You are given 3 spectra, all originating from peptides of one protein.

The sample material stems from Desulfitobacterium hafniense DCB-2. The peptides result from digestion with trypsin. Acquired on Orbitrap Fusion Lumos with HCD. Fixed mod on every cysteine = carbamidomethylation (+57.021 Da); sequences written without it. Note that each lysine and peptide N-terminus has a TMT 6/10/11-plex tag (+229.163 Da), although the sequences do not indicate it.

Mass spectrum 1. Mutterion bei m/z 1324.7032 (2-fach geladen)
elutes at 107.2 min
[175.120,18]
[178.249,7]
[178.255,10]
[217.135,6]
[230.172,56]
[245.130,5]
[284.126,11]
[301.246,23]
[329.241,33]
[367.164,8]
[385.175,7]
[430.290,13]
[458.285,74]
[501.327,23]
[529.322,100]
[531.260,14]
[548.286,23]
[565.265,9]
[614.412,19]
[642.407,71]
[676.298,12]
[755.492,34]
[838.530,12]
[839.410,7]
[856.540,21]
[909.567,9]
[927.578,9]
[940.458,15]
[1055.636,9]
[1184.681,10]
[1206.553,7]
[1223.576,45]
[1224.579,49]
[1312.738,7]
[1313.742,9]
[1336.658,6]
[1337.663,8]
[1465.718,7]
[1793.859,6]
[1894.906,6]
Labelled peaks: y1+ = 175.120; y4+ = 548.286; y6+ = 839.410; y7+ = 940.458; y10+ = 1223.576; y11+ = 1336.658; b1+ = 329.241; b2+ = 458.285; b3+ = 529.322; b4+ = 642.407; b5+ = 755.492; b6+ = 856.540; b7+ = 927.578; b8+ = 1055.636; b9+ = 1184.681; b10+ = 1312.738; y4-NH3+ = 531.260; y10-NH3+ = 1206.553; b6-H2O+ = 838.530; b7-H2O+ = 909.567; a1+ = 301.246; a2+ = 430.290; a3+ = 501.327; a4+ = 614.412; internal PF-CO = 217.135; internal PF = 245.130; internal PGE = 284.126; internal PGET = 385.175; internal PGETYQ = 676.298; cleaved tag = 230.172; y10+ M+1 = 1224.579; b10+ M+1 = 1313.742; y11+ M+1 = 1337.663
Candidate peptides:
1. VEAILTAQEQIPGETYQPFER, confident, 99%

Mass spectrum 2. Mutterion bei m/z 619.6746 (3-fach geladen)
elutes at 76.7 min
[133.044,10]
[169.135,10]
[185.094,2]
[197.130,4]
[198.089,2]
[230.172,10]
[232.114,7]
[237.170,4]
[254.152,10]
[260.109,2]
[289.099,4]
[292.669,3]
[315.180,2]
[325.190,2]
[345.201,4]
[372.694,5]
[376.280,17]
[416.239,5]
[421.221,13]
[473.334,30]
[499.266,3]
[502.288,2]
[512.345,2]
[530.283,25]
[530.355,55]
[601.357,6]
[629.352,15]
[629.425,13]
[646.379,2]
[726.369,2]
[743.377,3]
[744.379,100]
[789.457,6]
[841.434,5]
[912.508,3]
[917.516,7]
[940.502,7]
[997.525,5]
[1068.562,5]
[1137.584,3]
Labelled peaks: y1+ = 376.280; y2+ = 473.334; y2++ = 237.170; y3+ = 530.355; y4+ = 629.425; y5+ = 789.457; y7+ = 917.516; b1+ = 345.201; b2+ = 416.239; b3+ = 530.283; b4+ = 629.352; b5+ = 744.379; b6+ = 841.434; b7+ = 940.502; b8+ = 997.525; b9+ = 1068.562; y3-H2O+ = 512.345; b5-H2O+ = 726.369; a3+ = 502.288; a4+ = 601.357; a7+ = 912.508; internal PV-CO = 169.135; internal PV = 197.130; internal CV-CO = 232.114; internal PVG = 254.152; internal CV = 260.109; internal GAC = 289.099; internal PVGA = 325.190; C(cam) immonium = 133.044; cleaved tag = 230.172
Candidate peptides:
1. DANVDPVGACVGPK, confident, 99%

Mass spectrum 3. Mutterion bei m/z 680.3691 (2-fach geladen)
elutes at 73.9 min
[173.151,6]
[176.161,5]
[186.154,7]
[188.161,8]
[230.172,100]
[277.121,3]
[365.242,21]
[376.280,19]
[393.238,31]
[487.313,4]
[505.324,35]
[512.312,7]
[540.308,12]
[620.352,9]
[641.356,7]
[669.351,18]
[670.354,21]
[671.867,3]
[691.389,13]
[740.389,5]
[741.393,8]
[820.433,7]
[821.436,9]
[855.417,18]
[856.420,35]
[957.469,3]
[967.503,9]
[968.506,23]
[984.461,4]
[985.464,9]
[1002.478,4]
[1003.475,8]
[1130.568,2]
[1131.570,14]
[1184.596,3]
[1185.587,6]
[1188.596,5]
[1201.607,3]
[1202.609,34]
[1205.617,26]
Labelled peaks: y1+ = 376.280; y2+ = 505.324; y3+ = 620.352; y4+ = 691.389; y5+ = 820.433; y6+ = 967.503; b1+ = 393.238; b2+ = 540.308; b3+ = 669.351; b4+ = 740.389; b5+ = 855.417; b6+ = 984.461; y2-H2O+ = 487.313; a1+ = 365.242; a2+ = 512.312; a3+ = 641.356; cleaved tag = 230.172
Candidate peptides:
1. YFEADEK, confident, 99%

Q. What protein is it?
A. Transcription termination/antitermination protein NusA (nusA, B8FR09).

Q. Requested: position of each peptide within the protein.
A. VEAILTAQEQIPGETYQPFER (157-177), DANVDPVGACVGPK (241-254), YFEADEK (473-479).

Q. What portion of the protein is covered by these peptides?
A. Of the 493 residues in the protein, the peptides cover 42, or 9%.